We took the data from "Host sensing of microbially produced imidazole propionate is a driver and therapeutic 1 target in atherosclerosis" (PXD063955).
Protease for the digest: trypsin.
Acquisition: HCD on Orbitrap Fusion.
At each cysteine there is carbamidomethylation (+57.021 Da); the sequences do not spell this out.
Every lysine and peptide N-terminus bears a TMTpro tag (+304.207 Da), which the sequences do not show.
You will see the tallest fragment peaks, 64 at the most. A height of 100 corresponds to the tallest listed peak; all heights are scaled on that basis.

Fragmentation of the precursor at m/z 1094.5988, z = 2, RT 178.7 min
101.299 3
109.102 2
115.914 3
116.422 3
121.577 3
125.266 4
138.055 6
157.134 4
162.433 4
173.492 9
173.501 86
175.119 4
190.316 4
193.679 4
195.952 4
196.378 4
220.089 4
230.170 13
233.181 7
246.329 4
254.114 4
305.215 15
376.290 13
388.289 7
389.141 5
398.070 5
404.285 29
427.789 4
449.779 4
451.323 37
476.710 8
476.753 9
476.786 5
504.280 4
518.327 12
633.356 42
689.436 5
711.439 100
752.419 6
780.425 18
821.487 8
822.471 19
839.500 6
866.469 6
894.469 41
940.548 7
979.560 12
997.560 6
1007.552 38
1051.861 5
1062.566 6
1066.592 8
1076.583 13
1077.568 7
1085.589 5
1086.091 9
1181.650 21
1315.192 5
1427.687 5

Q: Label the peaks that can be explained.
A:
mz,ion
451.323,y1 +K
711.439,y3 +PY
839.500,y4 +Q
940.548,y5 +T
997.560,y6 +G
1181.650,y8 +SP
404.285,b1 +V
518.327,b2 +N
633.356,b3 +D
780.425,b4 +F
894.469,b5 +N
1007.552,b6 +L
821.487,y4-18
822.471,y4-17
979.560,y6-18
1076.583,b7-18
1077.568,b7-17
376.290,a1
866.469,a5
1085.589,precursor-18(2+)
1086.091,precursor-17(2+)
305.215,cleaved tag

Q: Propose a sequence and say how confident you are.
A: VNDFNLSPGTQPYK
Assignment confidence: firm, 99%

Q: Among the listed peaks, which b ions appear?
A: b1, b2, b3, b4, b5 and b6.